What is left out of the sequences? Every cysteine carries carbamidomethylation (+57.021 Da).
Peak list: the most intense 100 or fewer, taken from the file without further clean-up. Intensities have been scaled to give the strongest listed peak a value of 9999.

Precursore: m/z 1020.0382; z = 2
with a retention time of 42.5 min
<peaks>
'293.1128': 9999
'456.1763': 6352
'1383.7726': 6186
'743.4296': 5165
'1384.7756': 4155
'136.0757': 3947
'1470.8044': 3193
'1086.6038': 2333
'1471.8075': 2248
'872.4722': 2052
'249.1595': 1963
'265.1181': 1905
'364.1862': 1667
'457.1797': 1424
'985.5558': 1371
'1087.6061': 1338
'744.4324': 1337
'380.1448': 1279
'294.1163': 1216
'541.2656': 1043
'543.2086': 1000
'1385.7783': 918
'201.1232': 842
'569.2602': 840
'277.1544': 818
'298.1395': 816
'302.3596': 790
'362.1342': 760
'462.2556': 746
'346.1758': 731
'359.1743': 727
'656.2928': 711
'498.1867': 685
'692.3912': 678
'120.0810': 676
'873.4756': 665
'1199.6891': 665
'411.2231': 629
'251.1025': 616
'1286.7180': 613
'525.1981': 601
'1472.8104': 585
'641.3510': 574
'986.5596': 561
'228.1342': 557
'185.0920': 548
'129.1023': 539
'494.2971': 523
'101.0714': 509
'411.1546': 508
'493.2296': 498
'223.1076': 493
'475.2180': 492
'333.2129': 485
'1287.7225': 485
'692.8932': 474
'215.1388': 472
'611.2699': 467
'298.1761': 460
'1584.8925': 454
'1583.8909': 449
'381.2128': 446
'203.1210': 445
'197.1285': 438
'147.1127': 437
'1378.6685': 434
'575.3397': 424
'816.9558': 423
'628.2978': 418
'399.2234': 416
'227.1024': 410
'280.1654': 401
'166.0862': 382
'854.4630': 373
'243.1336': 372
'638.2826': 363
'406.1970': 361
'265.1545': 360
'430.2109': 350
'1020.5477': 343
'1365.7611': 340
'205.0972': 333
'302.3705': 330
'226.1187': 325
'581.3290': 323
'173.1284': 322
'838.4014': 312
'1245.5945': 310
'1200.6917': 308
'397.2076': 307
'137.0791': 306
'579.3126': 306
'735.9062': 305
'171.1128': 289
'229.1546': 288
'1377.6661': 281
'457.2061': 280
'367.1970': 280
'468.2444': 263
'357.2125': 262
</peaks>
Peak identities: 129.1023 = y1-H2O, 136.0757 = immonium Y, 137.0791 = immonium Y 13C, 147.1127 = y1, 173.1284 = int IS-CO, 185.0920 = int SP, 197.1285 = int LT-H2O, 201.1232 = int IS, 215.1388 = int LT, 227.1024 = int EP, 229.1546 = y2-NH3, 243.1336 = int IE, 249.1595 = int YI-CO, 265.1181 = a2, 277.1544 = int YI, 280.1654 = int ISP-H2O, 293.1128 = b2, 294.1163 = b2 13C, 298.1395 = int EPA, 298.1761 = int ISP, 333.2129 = y3, 346.1758 = int YIS-H2O, 364.1862 = int YIS, 399.2234 = int PSLT, 406.1970 = int EYI, 411.2231 = int IEPA, 456.1763 = b3, 457.1797 = b3 13C, 462.2556 = y4, 493.2296 = int EYIS, 541.2656 = a4, 569.2602 = b4, 575.3397 = y5, 628.2978 = a5, 638.2826 = b5-H2O, 641.3510 = int PSLTIE, 656.2928 = b5, 692.3912 = y13++, 692.8932 = y13++ 13C, 735.9062 = y14++, 743.4296 = y7, 744.4324 = y7 13C, 854.4630 = y8-H2O, 872.4722 = y8, 873.4756 = y8 13C, 985.5558 = y9, 986.5596 = y9 13C, 1086.6038 = y10, 1087.6061 = y10 13C, 1199.6891 = y11, 1200.6917 = y11 13C, 1286.7180 = y12, 1287.7225 = y12 13C, 1365.7611 = y13-H2O, 1383.7726 = y13, 1384.7756 = y13 13C, 1385.7783 = y13 13C2, 1470.8044 = y14, 1471.8075 = y14 13C, 1472.8104 = y14 13C2, 1583.8909 = y15, 1584.8925 = y15 13C
Proposed peptide: YEYISPSLTIEPAIESVK
Certainty: firm
Mods: none | Theoretical neutral mass: 2038.0510 Da | Intensity explained: 82% | Cleavages seen: 14 of 17 | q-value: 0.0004 | Neutral mass: 2038.062 Da

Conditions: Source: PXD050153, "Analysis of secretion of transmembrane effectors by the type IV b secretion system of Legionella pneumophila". Organism(s): Legionella pneumophila. Digested with trypsin. The measurements used Q Exactive as the mass spectrometer and HCD for fragmentation.